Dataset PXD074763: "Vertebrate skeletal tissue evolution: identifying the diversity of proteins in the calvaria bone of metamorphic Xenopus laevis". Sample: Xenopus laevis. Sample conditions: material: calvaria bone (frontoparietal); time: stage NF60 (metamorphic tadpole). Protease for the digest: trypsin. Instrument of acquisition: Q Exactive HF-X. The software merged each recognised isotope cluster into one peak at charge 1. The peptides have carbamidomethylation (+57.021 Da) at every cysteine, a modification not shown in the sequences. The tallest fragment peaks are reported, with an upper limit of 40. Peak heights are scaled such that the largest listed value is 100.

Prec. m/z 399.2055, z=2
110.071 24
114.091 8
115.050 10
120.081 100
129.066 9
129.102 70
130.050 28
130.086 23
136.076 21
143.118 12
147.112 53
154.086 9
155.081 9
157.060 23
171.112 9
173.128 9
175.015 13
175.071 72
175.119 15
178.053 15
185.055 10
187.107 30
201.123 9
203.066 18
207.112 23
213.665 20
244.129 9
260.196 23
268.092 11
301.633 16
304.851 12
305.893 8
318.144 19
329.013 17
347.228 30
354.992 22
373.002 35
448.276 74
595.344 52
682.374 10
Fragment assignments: imm. F (120.081), y_1-H2O (129.102), y_1-NH3 (130.086), y_1 (147.112), int(SI-CO) (173.128), a_2 (175.071), b_2-H2O (185.055), int(SI) (201.123), b_2 (203.066), y_2 (260.196), y_3 (347.228), y_4 (448.276), y_5 (595.344), y_6 (682.374)
Peptide call: DSFTSIK [very high, 99%]
Mods: none; Monoisotopic mass: 796.3967 Da; Mass error: -0.3 ppm; Intensity explained: 56%; Bond coverage: 6 of 6; Order not shown by the fragments: none